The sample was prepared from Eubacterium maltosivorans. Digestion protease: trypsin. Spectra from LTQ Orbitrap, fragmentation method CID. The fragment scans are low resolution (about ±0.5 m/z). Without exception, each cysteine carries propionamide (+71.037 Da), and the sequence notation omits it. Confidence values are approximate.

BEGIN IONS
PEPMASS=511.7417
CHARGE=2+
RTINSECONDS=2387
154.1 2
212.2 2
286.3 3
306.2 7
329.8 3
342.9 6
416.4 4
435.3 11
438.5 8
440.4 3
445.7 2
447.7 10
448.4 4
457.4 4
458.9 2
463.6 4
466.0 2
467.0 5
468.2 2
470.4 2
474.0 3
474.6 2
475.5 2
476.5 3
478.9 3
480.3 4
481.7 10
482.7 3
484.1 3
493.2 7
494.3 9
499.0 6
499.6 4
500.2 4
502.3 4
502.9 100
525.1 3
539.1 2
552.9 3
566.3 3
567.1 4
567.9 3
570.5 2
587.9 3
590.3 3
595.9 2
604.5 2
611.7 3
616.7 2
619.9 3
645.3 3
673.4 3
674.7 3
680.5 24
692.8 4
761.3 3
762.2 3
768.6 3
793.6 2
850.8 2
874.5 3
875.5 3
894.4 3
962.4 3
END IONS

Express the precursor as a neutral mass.
From (m/z − 1.00728) × 2 we get 1021.469 Da.

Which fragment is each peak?
y(2) = 306.2, y(3) = 435.3, y(4) = 566.3, y(5) = 680.5, y(6) = 793.6, y(7)^2 = 447.7, b(5) = 457.4, b(3)-H2O = 212.2, prec-H2O^2 = 502.9

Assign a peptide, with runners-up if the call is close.
  GATLNMEMR [99%]

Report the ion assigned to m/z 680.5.
Ion: y(5). m/z: 680.5. Corresponds to the last 5 residues (NMEMR), charge 1+.

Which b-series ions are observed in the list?
b5.

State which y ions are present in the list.
y2, y3, y4, y5, y6 and y7.

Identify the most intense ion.
The peak at m/z 502.9 is the ion prec-H2O^2, which here means the whole peptide after loss of water.